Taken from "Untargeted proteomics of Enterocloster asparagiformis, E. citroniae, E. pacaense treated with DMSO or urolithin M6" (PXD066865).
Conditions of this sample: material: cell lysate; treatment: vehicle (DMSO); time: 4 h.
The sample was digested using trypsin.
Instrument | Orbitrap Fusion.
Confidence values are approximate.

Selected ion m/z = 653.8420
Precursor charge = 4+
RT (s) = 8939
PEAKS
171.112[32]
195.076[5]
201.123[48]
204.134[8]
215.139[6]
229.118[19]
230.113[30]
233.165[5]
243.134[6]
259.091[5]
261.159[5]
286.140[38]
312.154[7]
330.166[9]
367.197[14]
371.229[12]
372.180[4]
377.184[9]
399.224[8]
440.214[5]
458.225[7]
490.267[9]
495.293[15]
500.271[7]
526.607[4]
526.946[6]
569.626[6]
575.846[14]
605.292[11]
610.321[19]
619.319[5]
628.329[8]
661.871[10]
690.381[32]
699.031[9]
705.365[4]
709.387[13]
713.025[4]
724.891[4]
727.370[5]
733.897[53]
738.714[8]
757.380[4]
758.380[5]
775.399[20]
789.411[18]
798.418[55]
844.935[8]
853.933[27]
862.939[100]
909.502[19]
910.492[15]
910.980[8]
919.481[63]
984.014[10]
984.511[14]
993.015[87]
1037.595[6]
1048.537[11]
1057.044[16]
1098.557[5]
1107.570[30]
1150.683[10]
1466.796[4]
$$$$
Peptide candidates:
  AVDITQFLEESGGDLKSLVDKYGK (almost certain)
Monoisotopic mass: 2611.3381 Da
Explained intensity: 90%
Backbone bonds with an ion: 19 of 23
Order not shown by the fragments: A1-V2, G13-D14, S17-L18, G23-K24
Fragment assignments: 171.112 -> b2; 201.123 -> SL internal; 204.134 -> y2; 215.139 -> IT internal; 229.118 -> DI internal; 230.113 -> TQ internal; 233.165 -> FL-CO internal; 243.134 -> LE internal; 259.091 -> EE internal; 261.159 -> FL internal; 286.140 -> b3; 312.154 -> DIT-H2O internal; 330.166 -> DIT internal; 367.197 -> y3; 371.229 -> a4; 377.184 -> TQF internal; 399.224 -> b4; 458.225 -> DITQ internal; 490.267 -> ITQF internal; 495.293 -> y4; 500.271 -> b5; 575.846 -> y10(2+); 610.321 -> y5; 628.329 -> b6; 661.871 -> y12(2+); 690.381 -> y13(2+); 709.387 -> y6; 724.891 -> y14-H2O(2+); 733.897 -> y14(2+); 738.714 -> y20(3+); 775.399 -> b7; 789.411 -> y15-H2O(2+); 798.418 -> y15(2+); 853.933 -> y16-H2O(2+); 862.939 -> y16(2+); 909.502 -> y8; 919.481 -> y17(2+); 984.014 -> y18-H2O(2+); 984.511 -> y18-H2O(2+) 13C; 993.015 -> y18(2+); 1037.595 -> y9; 1048.537 -> y19-NH3(2+); 1057.044 -> y19(2+); 1098.557 -> y20-H2O(2+); 1107.570 -> y20(2+); 1150.683 -> y10; 1466.796 -> y14